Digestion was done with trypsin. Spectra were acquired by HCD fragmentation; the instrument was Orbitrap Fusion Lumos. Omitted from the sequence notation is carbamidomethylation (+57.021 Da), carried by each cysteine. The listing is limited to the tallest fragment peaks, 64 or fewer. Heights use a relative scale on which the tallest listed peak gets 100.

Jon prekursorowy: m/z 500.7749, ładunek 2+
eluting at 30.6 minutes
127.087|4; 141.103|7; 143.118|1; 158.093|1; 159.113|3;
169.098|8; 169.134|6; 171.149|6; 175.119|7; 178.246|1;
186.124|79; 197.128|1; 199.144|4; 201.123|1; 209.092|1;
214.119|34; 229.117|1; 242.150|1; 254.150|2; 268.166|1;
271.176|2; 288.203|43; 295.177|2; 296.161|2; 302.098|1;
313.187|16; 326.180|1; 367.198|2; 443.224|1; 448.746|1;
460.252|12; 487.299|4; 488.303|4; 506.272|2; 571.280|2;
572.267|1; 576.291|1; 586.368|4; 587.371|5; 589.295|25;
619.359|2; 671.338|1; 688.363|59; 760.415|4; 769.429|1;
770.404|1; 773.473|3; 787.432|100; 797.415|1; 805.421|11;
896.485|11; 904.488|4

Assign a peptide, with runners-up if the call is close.
NVVVEGDLR, 0.99

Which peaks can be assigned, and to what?
175.119 [y1], 288.203 [y2], 460.252 [y4], 589.295 [y5], 688.363 [y6], 787.432 [y7], 214.119 [b2], 313.187 [b3], 158.093 [y1-NH3], 271.176 [y2-NH3], 443.224 [y4-NH3], 571.280 [y5-H2O], 572.267 [y5-NH3], 671.338 [y6-NH3], 769.429 [y7-H2O], 770.404 [y7-NH3], 295.177 [b3-H2O], 296.161 [b3-NH3], 186.124 [a2], 171.149 [int(VV-CO)], 199.144 [int(VV)], 201.123 [int(VE-CO)], 229.117 [int(VE)], 302.098 [int(EGD)]

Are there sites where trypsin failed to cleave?
Missed sites: 0.